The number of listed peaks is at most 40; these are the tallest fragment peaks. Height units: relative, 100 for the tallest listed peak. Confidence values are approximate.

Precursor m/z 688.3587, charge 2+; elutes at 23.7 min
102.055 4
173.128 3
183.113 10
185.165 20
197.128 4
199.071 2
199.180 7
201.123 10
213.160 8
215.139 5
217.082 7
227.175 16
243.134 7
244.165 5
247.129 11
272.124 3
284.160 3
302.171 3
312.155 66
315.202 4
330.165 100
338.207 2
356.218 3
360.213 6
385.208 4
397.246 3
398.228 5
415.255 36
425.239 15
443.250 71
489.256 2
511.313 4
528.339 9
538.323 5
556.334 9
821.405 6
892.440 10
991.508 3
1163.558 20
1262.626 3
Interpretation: IVGDVAYDEVAPK
Match probability: 99%
Modifications: none; Chemical formula: C62H98N14O21; Theoretical neutral mass: 1374.7031 Da; Intensity explained: 17%; Protein match: Bifunctional protein FolD (folD, B2UM17)
Ion assignments: imm(E) = 102.055 | a2 = 185.165 | b2 = 213.160 | y2 = 244.165 | y3 = 315.202 | b4 = 385.208 | y4-NH3 = 397.246 | y7 = 821.405 | y8 = 892.440 | y9 = 991.508 | y11 = 1163.558 | y12 = 1262.626

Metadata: Sample origin: Akkermansia muciniphila ATCC BAA-835. Recorded for this sample: strain: MucT (ATCC BAA-835); material: cells; medium: basal medium; treatment: vehicle control; time: 12 h. Protease for the digest: trypsin. Instrument used: Orbitrap Exploris 480. Fragmentation used: HCD.